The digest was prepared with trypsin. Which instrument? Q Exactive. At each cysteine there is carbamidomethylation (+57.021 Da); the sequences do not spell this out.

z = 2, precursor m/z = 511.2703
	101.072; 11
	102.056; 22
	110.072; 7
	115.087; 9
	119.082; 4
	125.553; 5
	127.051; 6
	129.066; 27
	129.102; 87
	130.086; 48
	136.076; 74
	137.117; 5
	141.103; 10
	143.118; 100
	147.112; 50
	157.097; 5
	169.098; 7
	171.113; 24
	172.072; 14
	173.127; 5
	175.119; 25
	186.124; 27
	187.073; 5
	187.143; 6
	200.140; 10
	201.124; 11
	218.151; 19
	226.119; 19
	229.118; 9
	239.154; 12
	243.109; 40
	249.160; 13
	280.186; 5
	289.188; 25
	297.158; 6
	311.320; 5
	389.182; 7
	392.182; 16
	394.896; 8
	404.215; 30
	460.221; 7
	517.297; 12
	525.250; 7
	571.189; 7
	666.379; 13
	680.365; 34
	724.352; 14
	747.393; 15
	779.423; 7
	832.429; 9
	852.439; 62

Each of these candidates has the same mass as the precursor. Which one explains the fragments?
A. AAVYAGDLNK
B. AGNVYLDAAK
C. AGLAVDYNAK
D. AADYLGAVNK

(B)

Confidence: near certain, 99%
What each peak is:
129.10 y1-H2O
136.08 Imm-Y
147.11 y1
130.09 y1-NH3
243.11 b3
680.37 y6
404.22 y4
129.07 b2
289.19 y3
218.15 y2
392.18 int. YLD
517.30 y5
101.07 a2
201.12 y2-NH3
200.14 y2-H2O
779.42 y7